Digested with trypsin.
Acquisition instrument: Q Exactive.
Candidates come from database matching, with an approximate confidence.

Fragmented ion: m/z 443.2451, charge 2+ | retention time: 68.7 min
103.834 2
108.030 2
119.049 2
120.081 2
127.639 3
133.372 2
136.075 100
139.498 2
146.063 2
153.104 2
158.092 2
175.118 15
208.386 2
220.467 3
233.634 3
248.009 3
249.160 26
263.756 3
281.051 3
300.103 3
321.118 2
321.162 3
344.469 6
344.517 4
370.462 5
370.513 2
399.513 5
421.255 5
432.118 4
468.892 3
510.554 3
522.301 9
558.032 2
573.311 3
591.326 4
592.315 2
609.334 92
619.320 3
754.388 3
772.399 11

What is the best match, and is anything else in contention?
  LYSTVFR - 99%

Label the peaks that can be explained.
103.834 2 ?
108.030 2 ?
119.049 2 ?
120.081 2 immonium F
127.639 3 ?
133.372 2 ?
136.075 100 immonium Y
139.498 2 ?
146.063 2 ?
153.104 2 ?
158.092 2 y1-NH3
175.118 15 y1
208.386 2 ?
220.467 3 ?
233.634 3 ?
248.009 3 ?
249.160 26 a2
263.756 3 ?
281.051 3 ?
300.103 3 ?
321.118 2 ?
321.162 3 ?
344.469 6 ?
344.517 4 ?
370.462 5 ?
370.513 2 ?
399.513 5 ?
421.255 5 y3
432.118 4 ?
468.892 3 ?
510.554 3 ?
522.301 9 y4
558.032 2 ?
573.311 3 ?
591.326 4 y5-H2O
592.315 2 y5-NH3
609.334 92 y5
619.320 3 ?
754.388 3 y6-H2O
772.399 11 y6

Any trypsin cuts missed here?
No missed cleavages.

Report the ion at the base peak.
That's immonium Y at m/z 136.075, in other words the immonium ion of tyrosine.

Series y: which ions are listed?
y1, y3, y4, y5 and y6.